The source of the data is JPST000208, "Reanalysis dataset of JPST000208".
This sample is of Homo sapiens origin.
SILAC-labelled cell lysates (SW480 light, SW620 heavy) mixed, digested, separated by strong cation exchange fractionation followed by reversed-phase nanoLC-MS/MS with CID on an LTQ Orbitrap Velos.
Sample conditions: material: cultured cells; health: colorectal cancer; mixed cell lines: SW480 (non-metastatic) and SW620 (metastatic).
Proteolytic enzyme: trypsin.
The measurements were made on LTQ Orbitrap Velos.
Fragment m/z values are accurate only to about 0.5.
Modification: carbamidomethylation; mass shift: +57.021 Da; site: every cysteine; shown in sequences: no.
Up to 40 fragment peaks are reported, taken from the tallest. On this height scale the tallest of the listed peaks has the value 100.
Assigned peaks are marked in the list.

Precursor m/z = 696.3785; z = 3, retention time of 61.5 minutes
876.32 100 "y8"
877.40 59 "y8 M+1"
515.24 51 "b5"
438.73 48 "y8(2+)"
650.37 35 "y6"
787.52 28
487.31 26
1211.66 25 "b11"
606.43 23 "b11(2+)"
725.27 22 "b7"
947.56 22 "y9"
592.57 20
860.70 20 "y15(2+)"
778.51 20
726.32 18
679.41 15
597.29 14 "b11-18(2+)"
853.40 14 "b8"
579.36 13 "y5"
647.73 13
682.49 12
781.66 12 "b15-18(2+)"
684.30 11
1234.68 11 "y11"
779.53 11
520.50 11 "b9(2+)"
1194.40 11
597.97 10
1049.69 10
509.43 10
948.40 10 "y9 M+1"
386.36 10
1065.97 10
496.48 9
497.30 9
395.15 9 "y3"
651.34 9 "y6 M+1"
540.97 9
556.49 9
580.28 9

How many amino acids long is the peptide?
Residue count: 19.

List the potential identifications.
[-17.0265]-QGAKFPIKWTAPEAALYGR (confidence 99%)

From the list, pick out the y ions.
y3, y5, y6, y8, y9, y11 and y15.

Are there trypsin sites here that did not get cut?
Yes, 2; the enzyme did not cut after K4 and K8.